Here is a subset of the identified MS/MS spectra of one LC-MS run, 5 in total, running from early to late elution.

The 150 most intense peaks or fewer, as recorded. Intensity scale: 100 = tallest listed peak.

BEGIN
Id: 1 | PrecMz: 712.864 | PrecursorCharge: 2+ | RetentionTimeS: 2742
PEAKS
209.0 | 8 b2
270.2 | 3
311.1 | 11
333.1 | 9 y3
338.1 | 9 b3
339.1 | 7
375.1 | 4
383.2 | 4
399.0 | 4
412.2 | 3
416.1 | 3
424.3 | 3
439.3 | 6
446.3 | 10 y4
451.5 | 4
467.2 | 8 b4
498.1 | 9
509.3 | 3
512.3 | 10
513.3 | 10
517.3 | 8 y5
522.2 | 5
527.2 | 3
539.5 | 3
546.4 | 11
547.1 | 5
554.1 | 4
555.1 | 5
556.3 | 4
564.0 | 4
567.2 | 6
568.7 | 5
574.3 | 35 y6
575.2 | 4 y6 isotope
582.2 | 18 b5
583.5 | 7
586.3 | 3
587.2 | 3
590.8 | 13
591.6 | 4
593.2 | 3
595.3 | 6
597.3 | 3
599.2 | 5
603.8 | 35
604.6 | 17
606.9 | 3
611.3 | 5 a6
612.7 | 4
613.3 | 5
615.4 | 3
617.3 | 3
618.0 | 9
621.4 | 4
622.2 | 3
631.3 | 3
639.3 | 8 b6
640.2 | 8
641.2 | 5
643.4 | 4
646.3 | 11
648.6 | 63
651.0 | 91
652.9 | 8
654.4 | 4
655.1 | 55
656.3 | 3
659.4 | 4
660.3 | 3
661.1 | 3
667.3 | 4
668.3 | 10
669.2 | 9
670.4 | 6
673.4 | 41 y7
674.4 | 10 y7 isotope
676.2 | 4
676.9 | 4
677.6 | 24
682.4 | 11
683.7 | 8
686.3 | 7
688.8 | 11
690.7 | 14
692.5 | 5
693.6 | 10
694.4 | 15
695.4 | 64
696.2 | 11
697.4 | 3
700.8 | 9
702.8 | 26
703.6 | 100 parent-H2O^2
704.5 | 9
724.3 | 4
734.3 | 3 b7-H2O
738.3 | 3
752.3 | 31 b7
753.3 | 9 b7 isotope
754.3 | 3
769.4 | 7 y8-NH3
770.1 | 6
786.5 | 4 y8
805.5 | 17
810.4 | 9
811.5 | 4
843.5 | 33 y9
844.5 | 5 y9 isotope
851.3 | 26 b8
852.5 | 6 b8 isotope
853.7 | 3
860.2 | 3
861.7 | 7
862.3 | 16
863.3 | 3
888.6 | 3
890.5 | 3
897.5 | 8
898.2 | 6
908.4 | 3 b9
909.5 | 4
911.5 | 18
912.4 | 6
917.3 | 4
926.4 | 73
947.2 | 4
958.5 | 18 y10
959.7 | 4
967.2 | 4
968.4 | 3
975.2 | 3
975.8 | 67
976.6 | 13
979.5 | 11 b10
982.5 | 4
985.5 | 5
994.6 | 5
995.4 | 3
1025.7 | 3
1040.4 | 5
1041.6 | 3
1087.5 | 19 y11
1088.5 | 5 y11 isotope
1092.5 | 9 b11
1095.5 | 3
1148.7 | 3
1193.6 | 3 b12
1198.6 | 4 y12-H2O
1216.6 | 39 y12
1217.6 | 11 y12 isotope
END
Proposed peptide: AHEEDGIVGAITGR - very strong, 99%
Backbone bonds with an ion: 11 of 13

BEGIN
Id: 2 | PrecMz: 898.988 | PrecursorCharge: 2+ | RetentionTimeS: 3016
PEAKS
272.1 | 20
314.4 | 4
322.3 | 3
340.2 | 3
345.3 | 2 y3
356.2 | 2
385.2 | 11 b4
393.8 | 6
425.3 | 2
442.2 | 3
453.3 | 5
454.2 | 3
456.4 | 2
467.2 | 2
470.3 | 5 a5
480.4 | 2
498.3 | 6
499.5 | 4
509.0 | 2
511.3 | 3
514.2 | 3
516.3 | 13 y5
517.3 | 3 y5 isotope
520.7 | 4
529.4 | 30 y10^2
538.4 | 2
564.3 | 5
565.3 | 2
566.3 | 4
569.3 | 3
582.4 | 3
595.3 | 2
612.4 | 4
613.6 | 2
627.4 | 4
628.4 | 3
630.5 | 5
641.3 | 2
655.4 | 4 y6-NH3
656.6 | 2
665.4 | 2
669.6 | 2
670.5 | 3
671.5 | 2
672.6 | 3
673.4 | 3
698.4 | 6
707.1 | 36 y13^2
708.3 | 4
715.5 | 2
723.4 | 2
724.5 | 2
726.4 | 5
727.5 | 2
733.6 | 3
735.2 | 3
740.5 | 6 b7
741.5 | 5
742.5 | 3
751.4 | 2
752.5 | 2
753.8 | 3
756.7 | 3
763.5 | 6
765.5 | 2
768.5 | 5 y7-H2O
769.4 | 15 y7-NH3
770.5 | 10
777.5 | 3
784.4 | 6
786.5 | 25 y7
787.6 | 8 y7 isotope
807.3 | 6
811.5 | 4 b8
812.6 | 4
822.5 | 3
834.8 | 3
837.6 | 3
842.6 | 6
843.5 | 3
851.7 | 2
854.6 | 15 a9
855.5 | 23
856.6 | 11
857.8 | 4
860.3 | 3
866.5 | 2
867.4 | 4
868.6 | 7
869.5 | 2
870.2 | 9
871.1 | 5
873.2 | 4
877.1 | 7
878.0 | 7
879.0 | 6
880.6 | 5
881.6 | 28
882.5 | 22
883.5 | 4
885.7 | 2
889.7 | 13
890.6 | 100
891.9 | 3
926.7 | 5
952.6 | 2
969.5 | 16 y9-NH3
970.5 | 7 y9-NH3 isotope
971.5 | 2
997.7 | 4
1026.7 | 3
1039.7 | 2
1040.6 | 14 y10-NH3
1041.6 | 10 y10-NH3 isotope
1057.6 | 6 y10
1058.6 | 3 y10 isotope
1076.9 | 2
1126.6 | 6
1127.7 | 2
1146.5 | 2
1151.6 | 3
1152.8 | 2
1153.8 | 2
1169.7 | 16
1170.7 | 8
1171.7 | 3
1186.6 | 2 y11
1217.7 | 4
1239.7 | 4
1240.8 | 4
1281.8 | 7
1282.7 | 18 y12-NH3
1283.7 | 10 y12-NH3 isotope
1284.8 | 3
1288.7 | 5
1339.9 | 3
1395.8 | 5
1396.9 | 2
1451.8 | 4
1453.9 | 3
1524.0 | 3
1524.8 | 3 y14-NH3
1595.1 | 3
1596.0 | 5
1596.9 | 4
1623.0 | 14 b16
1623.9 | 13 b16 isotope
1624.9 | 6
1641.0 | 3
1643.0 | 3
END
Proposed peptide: LAAEILEAAENRGNAVR - very strong, 99%
Backbone bonds with an ion: 8 of 16

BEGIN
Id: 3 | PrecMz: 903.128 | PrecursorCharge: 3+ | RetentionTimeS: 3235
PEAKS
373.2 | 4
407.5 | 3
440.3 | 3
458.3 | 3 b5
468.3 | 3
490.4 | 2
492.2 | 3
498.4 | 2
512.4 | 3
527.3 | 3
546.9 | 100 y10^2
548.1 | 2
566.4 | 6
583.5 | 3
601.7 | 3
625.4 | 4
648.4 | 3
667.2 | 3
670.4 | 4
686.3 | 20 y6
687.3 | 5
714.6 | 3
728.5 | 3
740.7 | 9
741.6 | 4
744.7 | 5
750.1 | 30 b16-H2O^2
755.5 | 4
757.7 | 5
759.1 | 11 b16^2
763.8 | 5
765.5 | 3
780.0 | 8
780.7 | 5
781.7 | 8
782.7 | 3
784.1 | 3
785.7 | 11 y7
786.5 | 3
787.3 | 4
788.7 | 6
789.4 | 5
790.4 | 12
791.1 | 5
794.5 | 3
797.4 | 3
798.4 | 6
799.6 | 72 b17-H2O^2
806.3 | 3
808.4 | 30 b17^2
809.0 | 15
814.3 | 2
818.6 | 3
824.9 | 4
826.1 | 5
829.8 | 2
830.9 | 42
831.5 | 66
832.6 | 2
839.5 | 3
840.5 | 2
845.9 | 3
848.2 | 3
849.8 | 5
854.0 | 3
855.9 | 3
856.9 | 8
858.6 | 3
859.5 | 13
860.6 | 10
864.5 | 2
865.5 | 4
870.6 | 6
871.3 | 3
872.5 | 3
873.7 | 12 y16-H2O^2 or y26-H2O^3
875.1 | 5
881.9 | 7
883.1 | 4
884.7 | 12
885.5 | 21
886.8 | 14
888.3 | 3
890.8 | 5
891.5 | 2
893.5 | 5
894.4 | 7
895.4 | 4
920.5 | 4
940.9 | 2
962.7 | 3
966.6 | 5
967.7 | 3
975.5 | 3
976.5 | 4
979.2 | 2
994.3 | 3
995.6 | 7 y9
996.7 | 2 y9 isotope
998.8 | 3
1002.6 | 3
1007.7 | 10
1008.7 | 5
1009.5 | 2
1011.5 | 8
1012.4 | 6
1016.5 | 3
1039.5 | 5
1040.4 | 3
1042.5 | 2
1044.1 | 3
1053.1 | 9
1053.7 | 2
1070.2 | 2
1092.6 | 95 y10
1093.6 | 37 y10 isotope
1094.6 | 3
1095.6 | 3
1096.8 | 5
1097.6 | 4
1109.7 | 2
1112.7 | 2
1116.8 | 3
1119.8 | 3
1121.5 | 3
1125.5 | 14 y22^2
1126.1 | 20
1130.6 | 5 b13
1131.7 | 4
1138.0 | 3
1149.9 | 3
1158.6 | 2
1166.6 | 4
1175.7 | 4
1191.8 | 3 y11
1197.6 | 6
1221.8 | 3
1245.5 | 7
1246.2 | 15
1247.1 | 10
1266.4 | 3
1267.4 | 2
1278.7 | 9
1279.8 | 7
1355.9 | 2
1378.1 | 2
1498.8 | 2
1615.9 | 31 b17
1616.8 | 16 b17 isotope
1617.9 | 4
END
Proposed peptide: AADTVGDGAADSVRETVPPLVPGVEER - strong, 90%
Backbone bonds with an ion: 7 of 26

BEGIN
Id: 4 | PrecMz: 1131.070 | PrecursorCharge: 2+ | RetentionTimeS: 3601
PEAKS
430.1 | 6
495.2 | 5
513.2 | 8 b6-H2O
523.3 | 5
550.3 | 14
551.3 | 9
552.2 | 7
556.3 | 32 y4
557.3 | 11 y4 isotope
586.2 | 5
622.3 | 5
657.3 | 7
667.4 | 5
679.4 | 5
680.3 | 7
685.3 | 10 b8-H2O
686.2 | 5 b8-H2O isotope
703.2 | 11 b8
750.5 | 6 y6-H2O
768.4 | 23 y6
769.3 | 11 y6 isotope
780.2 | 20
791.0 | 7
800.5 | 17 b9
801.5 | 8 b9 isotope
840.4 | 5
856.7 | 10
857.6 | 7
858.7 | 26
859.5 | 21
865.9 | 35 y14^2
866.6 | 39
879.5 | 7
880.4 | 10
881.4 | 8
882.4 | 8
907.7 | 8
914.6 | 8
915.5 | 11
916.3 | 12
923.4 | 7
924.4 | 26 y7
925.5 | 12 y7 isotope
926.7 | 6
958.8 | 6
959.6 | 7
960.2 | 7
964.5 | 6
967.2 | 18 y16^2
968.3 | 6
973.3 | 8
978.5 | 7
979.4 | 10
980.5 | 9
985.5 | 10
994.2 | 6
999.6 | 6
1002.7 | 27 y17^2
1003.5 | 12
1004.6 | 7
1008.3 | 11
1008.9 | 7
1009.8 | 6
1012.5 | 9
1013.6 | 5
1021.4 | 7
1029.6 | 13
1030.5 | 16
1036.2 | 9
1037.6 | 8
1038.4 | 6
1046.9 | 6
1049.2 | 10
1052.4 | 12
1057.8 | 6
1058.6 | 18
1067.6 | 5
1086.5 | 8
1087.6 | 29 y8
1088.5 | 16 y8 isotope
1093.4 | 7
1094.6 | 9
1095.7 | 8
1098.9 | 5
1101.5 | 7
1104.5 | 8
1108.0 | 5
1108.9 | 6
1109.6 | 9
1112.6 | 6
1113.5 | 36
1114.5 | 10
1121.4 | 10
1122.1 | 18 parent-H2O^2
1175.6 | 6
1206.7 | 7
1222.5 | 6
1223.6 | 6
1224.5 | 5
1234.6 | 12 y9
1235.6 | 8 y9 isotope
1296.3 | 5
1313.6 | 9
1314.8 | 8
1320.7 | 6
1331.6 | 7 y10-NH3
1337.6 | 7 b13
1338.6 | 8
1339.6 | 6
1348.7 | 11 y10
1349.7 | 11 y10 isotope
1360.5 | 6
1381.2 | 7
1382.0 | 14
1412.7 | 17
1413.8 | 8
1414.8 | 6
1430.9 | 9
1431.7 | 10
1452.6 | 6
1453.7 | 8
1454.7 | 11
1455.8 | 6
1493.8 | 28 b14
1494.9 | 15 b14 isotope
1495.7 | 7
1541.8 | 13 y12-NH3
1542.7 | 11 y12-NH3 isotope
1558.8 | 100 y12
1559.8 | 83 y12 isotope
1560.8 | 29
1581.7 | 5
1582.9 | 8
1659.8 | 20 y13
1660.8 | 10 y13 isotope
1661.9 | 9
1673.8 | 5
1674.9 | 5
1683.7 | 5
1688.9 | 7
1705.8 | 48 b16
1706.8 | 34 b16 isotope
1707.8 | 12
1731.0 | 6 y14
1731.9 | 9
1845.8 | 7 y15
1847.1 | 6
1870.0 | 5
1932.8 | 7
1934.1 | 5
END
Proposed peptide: SAVASDATPLNFYRPDYFVK - very strong, 99%
Backbone bonds with an ion: 13 of 19

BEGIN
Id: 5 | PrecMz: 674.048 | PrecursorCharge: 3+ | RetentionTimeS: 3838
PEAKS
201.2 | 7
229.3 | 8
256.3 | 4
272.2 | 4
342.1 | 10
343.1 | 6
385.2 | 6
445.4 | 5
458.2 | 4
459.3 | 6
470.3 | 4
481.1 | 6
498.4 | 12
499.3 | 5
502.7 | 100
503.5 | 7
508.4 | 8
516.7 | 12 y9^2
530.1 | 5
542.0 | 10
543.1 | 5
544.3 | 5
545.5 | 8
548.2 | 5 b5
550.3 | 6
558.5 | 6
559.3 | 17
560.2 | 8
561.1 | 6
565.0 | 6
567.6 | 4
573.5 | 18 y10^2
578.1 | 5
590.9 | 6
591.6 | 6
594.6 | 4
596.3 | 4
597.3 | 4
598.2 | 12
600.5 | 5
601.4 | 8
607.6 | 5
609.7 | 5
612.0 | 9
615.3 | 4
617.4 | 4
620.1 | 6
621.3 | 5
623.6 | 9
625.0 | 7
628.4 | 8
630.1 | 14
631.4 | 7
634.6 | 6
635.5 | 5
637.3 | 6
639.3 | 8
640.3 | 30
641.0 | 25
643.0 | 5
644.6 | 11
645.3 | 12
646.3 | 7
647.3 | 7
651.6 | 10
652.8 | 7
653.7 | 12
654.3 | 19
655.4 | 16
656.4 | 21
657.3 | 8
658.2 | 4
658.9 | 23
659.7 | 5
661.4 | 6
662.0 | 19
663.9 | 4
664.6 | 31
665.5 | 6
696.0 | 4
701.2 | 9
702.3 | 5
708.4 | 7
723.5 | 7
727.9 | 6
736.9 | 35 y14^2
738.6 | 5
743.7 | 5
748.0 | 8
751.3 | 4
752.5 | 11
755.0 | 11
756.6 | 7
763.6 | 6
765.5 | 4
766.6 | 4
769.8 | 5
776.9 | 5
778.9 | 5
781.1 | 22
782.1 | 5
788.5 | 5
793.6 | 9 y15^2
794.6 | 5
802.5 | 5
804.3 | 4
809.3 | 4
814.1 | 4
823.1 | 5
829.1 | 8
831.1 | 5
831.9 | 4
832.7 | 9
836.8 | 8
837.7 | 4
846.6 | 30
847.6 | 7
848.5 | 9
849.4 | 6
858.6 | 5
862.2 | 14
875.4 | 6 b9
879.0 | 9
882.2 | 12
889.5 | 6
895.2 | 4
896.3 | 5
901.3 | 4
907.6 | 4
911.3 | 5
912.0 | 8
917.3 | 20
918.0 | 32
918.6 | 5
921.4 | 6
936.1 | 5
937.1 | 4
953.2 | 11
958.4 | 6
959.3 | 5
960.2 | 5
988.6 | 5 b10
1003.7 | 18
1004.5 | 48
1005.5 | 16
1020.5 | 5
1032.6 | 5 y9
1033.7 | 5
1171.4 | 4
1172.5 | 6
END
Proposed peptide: EAFSLGAAKLPVQTVFVSR - very strong, 98%
Backbone bonds with an ion: 4 of 18

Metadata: The sample was sourced from Acidithiobacillus caldus. Sample details: strain: DSM 8584; genome: GCF_000175575.2; setting: axenic continuous culture, 38 °C; medium: Mackintosh basal salt medium with 5 mM potassium tetrathionate, pH 2.0. Proteolysis: trypsin. Spectra were recorded on LTQ Orbitrap Elite using CID fragmentation. MS2 resolution: low (0.5 m/z tolerance).